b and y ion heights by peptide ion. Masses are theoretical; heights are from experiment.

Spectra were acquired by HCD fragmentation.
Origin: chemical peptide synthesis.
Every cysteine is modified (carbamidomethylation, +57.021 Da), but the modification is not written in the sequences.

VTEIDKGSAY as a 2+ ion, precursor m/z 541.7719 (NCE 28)
182.081; 68 y_1
201.123; 48 b_2
253.118; 8 y_2
330.166; 20 b_3
340.150; 2 y_3
372.200; 6 b_7^2+
397.172; 7 y_4
415.716; 4 b_8^2+
441.714; 2 y_8^2+
443.250; 3 b_4
492.238; 16 y_9^2+
525.267; 9 y_5
558.277; 2 b_5
640.294; 44 y_6
686.372; 1 b_6
743.393; 1 b_7
753.378; 55 y_7
830.425; 6 b_8
882.420; 100 y_8
901.463; 13 b_9
983.468; 42 y_9

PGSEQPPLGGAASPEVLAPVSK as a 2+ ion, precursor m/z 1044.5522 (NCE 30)
147.113; 3 y_1
234.145; 26 y_2
242.114; 9 b_3
371.156; 19 b_4
430.266; 100 y_4
499.215; 54 b_5
501.303; 32 y_5
596.267; 17 b_6
614.387; 13 y_6
713.456; 3 y_7
795.448; 92 y_17^2+
806.404; 16 b_8
863.426; 4 b_9
939.551; 18 y_9
991.484; 4 b_11
1062.521; 9 b_12
1097.620; 9 y_11
1149.553; 17 b_13
1225.679; 9 y_13
1282.700; 20 y_14
1375.649; 3 b_15
1474.717; 7 b_16
1492.837; 18 y_16
1589.890; 59 y_17
1658.838; 11 b_18

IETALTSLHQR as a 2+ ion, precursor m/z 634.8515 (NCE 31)
175.119; 8 y_1
243.134; 52 b_2
303.178; 12 y_2
320.680; 1 y_5^2+
344.182; 19 b_3
371.204; 7 y_6^2+
415.219; 15 b_4
427.746; 12 y_7^2+
440.236; 22 y_3
463.264; 10 y_8^2+
513.788; 35 y_9^2+
528.303; 4 b_5
553.320; 13 y_4
578.309; 12 y_10^2+
629.350; 2 b_6
640.353; 45 y_5
741.400; 100 y_6
854.484; 54 y_7
925.521; 33 y_8
966.525; 2 b_9
1026.569; 74 y_9
1094.584; 1 b_10
1155.612; 12 y_10

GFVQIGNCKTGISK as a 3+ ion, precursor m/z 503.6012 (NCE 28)
147.113; 7 y_1
205.097; 58 b_2
234.145; 18 y_2
304.166; 14 b_3
397.215; 5 y_7^2+
404.250; 5 y_4
432.224; 4 b_4
454.237; 10 y_8^2+
482.748; 63 y_9^2+
505.298; 10 y_5
539.290; 100 y_10^2+
545.308; 2 b_5
603.319; 70 y_11^2+
652.853; 100 y_12^2+
793.424; 5 y_7
907.467; 2 y_8
964.488; 20 y_9
1077.572; 12 y_10

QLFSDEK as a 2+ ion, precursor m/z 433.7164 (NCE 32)
147.113; 36 y_1
242.150; 6 b_2
276.155; 79 y_2
313.145; 12 y_5^2+
389.218; 1 b_3
391.182; 26 y_3
478.214; 100 y_4
625.283; 91 y_5
720.320; 3 b_6
738.367; 11 y_6

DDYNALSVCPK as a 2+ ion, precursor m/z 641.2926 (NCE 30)
147.113; 20 y_1
231.061; 25 b_2
244.166; 54 y_2
404.196; 53 y_3
503.265; 23 y_4
508.167; 15 b_4
579.205; 37 b_5
590.297; 100 y_5
703.381; 97 y_6
774.418; 64 y_7
888.461; 62 y_8
1051.524; 13 y_9

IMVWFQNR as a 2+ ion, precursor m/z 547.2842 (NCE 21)
175.119; 2 y_1
245.132; 74 b_2
289.162; 2 y_2
344.200; 29 b_3
417.220; 12 y_3
425.222; 27 y_6^2+
490.742; 4 y_7^2+
530.280; 8 b_4
564.289; 41 y_4
677.348; 3 b_5
750.368; 76 y_5
849.437; 100 y_6
980.477; 11 y_7

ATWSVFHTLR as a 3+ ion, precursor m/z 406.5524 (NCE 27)
173.092; 33 b_2
175.119; 14 y_1
263.658; 18 y_4^2+
288.203; 10 y_2
337.193; 39 y_5^2+
386.727; 19 y_6^2+
389.251; 30 y_3
430.243; 95 y_7^2+
523.283; 70 y_8^2+
526.310; 49 y_4
573.806; 13 y_9^2+
673.378; 100 y_5
772.446; 24 y_6
859.478; 47 y_7

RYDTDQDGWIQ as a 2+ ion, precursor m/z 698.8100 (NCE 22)
147.076; 69 y_1
260.160; 59 y_2
435.199; 2 b_3
446.240; 3 y_3
503.261; 2 y_4
536.246; 2 b_4
569.233; 33 b_9^2+
618.288; 2 y_5
625.775; 19 b_10^2+
651.273; 4 b_5
779.332; 6 b_6
894.359; 8 b_7
951.380; 20 b_8
1137.460; 100 b_9
1250.544; 88 b_10

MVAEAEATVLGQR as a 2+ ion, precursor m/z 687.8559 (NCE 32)
175.119; 14 y_1
231.116; 64 b_2
302.153; 36 b_3
303.178; 2 y_2
360.199; 33 y_3
431.196; 13 b_4
473.283; 32 y_4
502.233; 6 b_5
572.352; 20 y_5
631.276; 3 b_6
673.399; 48 y_6
744.436; 69 y_7
873.479; 74 y_8
944.516; 88 y_9
1073.559; 43 y_10
1144.596; 100 y_11
1243.664; 4 y_12

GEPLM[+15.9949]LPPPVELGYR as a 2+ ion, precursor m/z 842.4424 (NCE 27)
284.124; 2 b_3
397.208; 1 b_4
508.288; 1 y_4
514.282; 6 y_9^2+
544.244; 7 b_5
657.328; 16 b_6
749.410; 22 y_13^2+
754.380; 1 b_7
833.452; 3 y_7
930.504; 9 y_8
1027.557; 100 y_9
1140.641; 14 y_10
1287.677; 7 y_11
1400.761; 1 y_12

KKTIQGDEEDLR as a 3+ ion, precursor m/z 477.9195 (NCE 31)
129.102; 11 b_2^2+
175.119; 19 y_1
236.168; 3 b_4^2+
257.197; 6 b_2
288.203; 100 y_2
300.197; 1 b_5^2+
358.245; 3 b_3
386.222; 11 b_7^2+
388.675; 2 y_6^2+
403.230; 33 y_3
450.743; 4 b_8^2+
471.329; 6 b_4
481.215; 3 y_8^2+
515.264; 3 b_9^2+
532.273; 41 y_4
572.778; 9 b_10^2+
599.388; 4 b_5
652.328; 8 y_11^2+
656.409; 3 b_6
661.315; 35 y_5
771.436; 3 b_7
776.342; 13 y_6
833.364; 46 y_7
900.479; 1 b_8
961.422; 2 y_8

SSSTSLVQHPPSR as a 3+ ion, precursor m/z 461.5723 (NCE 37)
175.071; 14 b_2
175.119; 8 y_1
228.632; 13 y_4^2+
262.151; 2 y_2
297.161; 7 y_5^2+
359.204; 15 y_3
410.725; 5 y_7^2+
456.257; 100 y_4
467.267; 3 y_8^2+
510.783; 6 y_9^2+
561.307; 2 y_10^2+
593.315; 29 y_5
604.823; 1 y_11^2+
721.374; 22 y_6
820.442; 17 y_7
933.526; 5 y_8
1020.559; 5 y_9

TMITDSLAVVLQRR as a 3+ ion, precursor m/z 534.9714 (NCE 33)
175.119; 3 y_1
233.095; 16 b_2
346.180; 1 b_3
521.330; 19 y_9^2+
578.844; 12 y_10^2+
629.367; 64 y_11^2+
685.909; 100 y_12^2+
751.430; 7 y_13^2+